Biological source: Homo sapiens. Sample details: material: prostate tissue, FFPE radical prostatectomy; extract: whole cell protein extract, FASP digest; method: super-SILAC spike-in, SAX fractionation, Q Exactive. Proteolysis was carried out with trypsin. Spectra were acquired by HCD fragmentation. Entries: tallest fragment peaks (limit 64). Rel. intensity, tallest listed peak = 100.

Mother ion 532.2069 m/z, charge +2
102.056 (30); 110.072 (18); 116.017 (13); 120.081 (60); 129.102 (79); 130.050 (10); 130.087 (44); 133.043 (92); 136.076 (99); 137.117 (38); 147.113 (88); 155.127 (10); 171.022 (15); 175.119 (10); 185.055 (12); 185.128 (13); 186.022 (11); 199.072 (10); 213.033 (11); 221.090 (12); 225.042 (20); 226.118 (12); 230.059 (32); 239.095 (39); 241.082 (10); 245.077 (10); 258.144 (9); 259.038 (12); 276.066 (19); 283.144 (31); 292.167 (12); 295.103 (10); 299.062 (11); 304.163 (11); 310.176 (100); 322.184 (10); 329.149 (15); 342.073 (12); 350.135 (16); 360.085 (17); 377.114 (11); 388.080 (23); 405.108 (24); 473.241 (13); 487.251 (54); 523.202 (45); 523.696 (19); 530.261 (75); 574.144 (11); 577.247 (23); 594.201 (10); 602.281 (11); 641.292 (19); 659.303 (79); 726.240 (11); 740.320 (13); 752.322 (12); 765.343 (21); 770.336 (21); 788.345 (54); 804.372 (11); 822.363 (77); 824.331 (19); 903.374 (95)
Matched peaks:
147.113	y1+ +K
310.176	y2+ +Y
473.241	y3+ +Y
530.261	y4+ +G
659.303	y5+ +E
788.345	y6+ +E
903.374	y7+ +N[+0.9840]
276.066	b2+ +C[+57.0215]N[+0.9840]
405.108	b3+ +E
129.102	y1-H2O+
130.087	y1-NH3+
292.167	y2-H2O+
641.292	y5-H2O+
770.336	y6-H2O+
259.038	b2-NH3+
388.080	b3-NH3+
574.144	b5-NH3+
133.043	a1+
377.114	a3+
523.202	p-H2O++
523.696	p-NH3++
221.090	internal GY
245.077	internal N[+0.9840]E
350.135	internal EGY
102.056	immonium E
136.076	immonium Y
Hits:
1. C[+57.0215]N[+0.9840]EEGYYK (99%)
PTMs: carbamidomethylation on C1 and deamidation on N2
Precursor mass error: +2.6 ppm
Intensity explained: 60%
Bonds covered: 7 of 7
Protein's organism: Homo sapiens
Order taken from the database: none